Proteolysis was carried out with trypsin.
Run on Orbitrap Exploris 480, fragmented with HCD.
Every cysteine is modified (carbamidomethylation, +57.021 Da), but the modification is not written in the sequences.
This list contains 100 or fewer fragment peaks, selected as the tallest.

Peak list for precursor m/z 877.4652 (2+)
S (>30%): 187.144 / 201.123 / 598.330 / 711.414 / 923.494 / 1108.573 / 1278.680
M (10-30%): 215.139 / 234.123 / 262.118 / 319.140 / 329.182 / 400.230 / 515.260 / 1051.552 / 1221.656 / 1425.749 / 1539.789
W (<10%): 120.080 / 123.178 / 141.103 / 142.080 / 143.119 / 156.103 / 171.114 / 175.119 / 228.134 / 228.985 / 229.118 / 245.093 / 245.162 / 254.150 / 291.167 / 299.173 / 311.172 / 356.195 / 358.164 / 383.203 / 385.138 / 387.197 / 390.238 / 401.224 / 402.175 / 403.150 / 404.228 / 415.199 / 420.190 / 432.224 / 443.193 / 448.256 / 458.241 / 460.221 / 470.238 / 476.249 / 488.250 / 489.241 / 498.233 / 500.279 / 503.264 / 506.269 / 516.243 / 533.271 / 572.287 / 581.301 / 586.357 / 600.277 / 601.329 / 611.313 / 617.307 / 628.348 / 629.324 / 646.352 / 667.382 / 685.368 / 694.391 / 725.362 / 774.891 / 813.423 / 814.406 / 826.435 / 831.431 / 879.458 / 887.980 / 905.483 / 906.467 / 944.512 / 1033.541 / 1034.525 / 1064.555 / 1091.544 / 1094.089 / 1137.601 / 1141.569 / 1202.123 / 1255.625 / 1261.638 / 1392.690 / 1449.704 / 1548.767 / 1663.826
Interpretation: TINFGIGQPDLPTPQR
Probability: 99%
Alternatives: none close
Chemical formula: C78H124N22O24 | Precursor mass error: -0.0 ppm | Bond coverage: 12 of 15 | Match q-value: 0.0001 | Precursor neutral mass: 1752.916 Da
Marked peaks: 120.080 F immonium; 143.119 internal GI-CO; 171.114 internal GI; 175.119 y1; 187.144 a2; 201.123 internal DL-CO; 215.139 b2; 228.134 internal IN; 229.118 internal DL; 234.123 internal NF-CO; 262.118 internal NF; 299.173 internal IGQ; 311.172 b3-H2O; 319.140 internal NFG; 329.182 b3; 383.203 y3-NH3; 400.230 y3; 432.224 internal INFG; 448.256 a4; 458.241 b4-H2O; 476.249 b4; 515.260 b5-H2O; 516.243 b5-NH3; 533.271 b5; 581.301 y5-NH3; 598.330 y5; 628.348 b6-H2O; 629.324 b6-NH3; 646.352 b6; 685.368 b7-H2O; 694.391 y6-NH3; 711.414 y6; 813.423 b8-H2O; 814.406 b8-NH3; 826.435 y7; 831.431 b8; 905.483 y8-H2O; 906.467 y8-NH3; 923.494 y8; 1033.541 y9-H2O; 1034.525 y9-NH3; 1051.552 y9; 1091.544 y10-NH3; 1108.573 y10; 1221.656 y11; 1278.680 y12; 1425.749 y13; 1539.789 y14